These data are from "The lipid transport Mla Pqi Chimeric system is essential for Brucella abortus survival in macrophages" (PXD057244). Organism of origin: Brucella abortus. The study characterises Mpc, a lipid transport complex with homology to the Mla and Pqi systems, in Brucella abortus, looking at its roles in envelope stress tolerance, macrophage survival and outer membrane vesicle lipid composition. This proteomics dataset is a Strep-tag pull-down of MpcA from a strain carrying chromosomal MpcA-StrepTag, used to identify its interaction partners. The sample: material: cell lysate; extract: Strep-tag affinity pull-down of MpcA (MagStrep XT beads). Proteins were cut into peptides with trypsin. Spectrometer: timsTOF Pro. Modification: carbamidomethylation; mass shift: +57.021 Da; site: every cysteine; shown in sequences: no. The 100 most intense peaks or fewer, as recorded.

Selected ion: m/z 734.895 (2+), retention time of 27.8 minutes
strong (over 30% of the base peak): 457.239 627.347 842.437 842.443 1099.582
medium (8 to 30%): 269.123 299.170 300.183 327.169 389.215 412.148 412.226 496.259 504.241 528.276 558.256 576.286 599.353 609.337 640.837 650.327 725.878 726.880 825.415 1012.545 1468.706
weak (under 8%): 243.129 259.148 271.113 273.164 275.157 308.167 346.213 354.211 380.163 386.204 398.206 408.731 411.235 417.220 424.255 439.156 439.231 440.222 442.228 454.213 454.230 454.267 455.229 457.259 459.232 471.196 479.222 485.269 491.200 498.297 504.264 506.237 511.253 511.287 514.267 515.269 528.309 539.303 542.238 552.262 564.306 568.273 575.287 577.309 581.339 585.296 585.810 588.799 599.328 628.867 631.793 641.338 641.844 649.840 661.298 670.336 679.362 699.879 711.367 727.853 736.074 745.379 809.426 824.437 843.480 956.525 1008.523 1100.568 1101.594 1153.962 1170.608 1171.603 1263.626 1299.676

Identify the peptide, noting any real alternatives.
AVQASGLPGLADNQK
Est. probability: 99%

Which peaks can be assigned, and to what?
mz,ion
389.215,y3
504.241,y4
575.287,y5
745.379,y7
842.437,y8
1012.545,y10
1099.582,y11
1170.608,y12
585.810,y12++
649.840,y13++
299.170,b3
457.239,b5
514.267,b6
627.347,b7
558.256,y5-NH3
824.437,y8-H2O
825.415,y8-NH3
640.837,y13-H2O++
439.231,b5-H2O
440.222,b5-NH3
496.259,b6-H2O
609.337,b7-H2O
599.353,a7
725.878,p-H2O++
386.204,internal-VQAS
454.230,internal-PGLAD
568.273,internal-PGLADN
641.338,y13-H2O++ isotope
641.844,y13-H2O++ 2nd isotope
1171.603,y12 isotope

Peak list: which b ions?
b3, b5, b6 and b7.

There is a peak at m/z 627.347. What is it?
Ion b7 is the peak at m/z 627.347: the first 7 residues (AVQASGL), charge 1+.